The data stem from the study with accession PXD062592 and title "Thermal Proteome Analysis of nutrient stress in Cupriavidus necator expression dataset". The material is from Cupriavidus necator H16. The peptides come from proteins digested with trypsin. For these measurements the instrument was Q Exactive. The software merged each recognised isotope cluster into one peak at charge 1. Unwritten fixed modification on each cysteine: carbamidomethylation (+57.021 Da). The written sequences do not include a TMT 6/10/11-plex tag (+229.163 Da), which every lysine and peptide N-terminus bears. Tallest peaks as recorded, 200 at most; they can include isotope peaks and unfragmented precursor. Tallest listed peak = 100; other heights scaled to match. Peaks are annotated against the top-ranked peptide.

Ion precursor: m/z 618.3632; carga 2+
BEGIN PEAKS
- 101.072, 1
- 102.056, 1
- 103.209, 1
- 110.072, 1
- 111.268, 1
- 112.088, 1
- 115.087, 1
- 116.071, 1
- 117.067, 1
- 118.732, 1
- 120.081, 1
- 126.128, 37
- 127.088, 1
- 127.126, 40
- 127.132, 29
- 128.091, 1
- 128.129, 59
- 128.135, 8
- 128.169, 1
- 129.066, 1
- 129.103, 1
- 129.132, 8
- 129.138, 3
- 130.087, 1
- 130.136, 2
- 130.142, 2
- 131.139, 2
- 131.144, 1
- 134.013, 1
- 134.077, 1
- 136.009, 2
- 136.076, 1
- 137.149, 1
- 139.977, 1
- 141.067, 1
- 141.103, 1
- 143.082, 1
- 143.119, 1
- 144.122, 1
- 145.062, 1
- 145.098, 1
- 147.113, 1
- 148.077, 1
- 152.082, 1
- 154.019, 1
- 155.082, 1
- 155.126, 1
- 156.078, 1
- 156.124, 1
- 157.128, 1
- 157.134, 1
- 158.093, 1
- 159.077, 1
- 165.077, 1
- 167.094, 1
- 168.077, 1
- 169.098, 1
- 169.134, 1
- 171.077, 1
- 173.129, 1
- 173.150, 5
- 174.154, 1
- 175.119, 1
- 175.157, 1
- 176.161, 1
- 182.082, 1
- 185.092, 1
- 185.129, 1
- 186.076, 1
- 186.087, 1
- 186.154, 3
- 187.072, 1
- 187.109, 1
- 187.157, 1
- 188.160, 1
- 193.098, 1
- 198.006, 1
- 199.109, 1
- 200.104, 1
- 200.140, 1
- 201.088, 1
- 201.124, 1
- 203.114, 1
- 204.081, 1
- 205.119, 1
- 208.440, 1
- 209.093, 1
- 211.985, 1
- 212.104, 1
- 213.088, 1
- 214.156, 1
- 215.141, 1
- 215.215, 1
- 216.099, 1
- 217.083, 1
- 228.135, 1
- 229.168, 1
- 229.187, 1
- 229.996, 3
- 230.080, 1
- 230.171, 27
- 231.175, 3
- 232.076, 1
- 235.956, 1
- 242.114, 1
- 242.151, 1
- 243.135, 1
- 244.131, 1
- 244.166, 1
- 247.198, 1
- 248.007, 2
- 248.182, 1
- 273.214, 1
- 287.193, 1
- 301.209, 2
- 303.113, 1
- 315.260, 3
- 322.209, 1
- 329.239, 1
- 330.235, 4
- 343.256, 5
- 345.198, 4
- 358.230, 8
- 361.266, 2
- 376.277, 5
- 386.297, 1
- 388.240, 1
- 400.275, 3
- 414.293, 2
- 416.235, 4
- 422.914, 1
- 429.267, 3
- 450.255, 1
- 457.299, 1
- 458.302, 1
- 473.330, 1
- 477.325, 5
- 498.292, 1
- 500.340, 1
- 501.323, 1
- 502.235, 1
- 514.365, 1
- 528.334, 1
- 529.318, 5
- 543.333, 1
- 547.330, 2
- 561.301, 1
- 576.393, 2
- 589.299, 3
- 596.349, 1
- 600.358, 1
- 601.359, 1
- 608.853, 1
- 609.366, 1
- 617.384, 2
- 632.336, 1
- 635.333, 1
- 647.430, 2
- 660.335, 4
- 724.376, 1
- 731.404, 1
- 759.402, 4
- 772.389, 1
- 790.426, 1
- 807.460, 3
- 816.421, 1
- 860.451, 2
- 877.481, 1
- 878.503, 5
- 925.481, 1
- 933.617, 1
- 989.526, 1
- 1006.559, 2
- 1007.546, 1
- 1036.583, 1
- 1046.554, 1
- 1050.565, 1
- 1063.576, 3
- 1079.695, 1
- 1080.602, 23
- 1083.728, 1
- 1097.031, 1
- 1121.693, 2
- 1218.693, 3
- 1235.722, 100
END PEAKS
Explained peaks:
| m/z | ion |
|---|---|
| 376.277 | y1 |
| 477.325 | y2 |
| 576.393 | y3 |
| 647.430 | y4 |
| 807.460 | y5 |
| 878.503 | y6 |
| 358.230 | b1 |
| 429.267 | b2 |
| 589.299 | b3 |
| 660.335 | b4 |
| 759.402 | b5 |
| 860.451 | b6 |
| 330.235 | a1 |
| 561.301 | a3 |
| 632.336 | a4 |
| 731.404 | a5 |
| 1235.722 | p |
| 101.072 | imm(Q) |
| 230.171 | intact tag |
| 126.128 | reporter |
| 127.126 | reporter |
| 127.132 | reporter |
| 128.129 | reporter |
| 128.135 | reporter |
| 129.132 | reporter |
| 129.138 | reporter |
| 130.136 | reporter |
| 130.142 | reporter |
| 131.139 | reporter |
| 131.144 | reporter |
| 231.175 | intact tag M+1 |
Top candidate: QACAVTK
Estimated confidence: 99%
Also possible: none found
Mods: only the fixed ones | Monoisotopic mass: 1234.7109 Da | Mass error: +0.7 ppm | Share of listed intensity explained: 74% | Cleavages seen: 6 of 6 | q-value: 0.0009 | Organism: Cupriavidus necator | Measured neutral mass: 1234.712 Da | Termini: one end was not made by the enzyme